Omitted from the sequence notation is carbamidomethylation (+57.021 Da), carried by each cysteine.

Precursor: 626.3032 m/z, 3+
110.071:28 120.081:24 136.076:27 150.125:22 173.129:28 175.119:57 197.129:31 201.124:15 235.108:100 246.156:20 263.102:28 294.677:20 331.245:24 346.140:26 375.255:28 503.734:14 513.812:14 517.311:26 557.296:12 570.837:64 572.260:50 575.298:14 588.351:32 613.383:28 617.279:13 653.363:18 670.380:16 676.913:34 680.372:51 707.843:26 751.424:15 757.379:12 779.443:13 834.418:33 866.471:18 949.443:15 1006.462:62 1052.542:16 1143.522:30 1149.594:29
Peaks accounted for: 175.119 [y_1+ +R] | 588.351 [y_4+ +QK(me2)E] | 294.677 [y_4++] | 834.418 [y_6+ +MD] | 949.443 [y_7+ +D] | 1006.462 [y_8+ +G] | 503.734 [y_8++] | 1143.522 [y_9+ +H] | 572.260 [y_9++] | 707.843 [y_12++ +SAL] | 757.379 [y_13++ +V] | 263.102 [b_2+ +DF] | 346.140 [b_3-H2O+] | 235.108 [a_2+] | 173.129 [int TV-CO] | 201.124 [int TV] | 110.071 [H immonium] | 120.081 [F immonium]
Possible sequences: {"DFTVSALHGDMDQK(me2)ER": 0.85, "another sequence or form": 0.15}
Elemental formula: C79H125N23O28S
Calculated mass: 1875.8785 Da
Precursor mass error: +4.9 ppm
Intensity explained: 53%
Bond coverage: 9 of 15
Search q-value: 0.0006
Protein match: Eukaryotic initiation factor 4A-II (Eif4a2, P10630)
Location: 297-312
Species: Mus musculus
Residues the ladder does not order: D1-F2, S5-L7, M11-D12, Q13-E15

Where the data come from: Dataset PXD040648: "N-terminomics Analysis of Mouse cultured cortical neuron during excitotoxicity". Sampled organism(s): Mus musculus. Recorded for this sample: strain: C57BL/6; material: primary cortical neurons (embryonic, 7 days in vitro); medium: neurobasal medium with B27; extract: N-terminal peptide enrichment (TAILS); fraction: fraction 2. The proteins had been digested by trypsin. The measurements used LTQ Orbitrap as the mass spectrometer and HCD for fragmentation.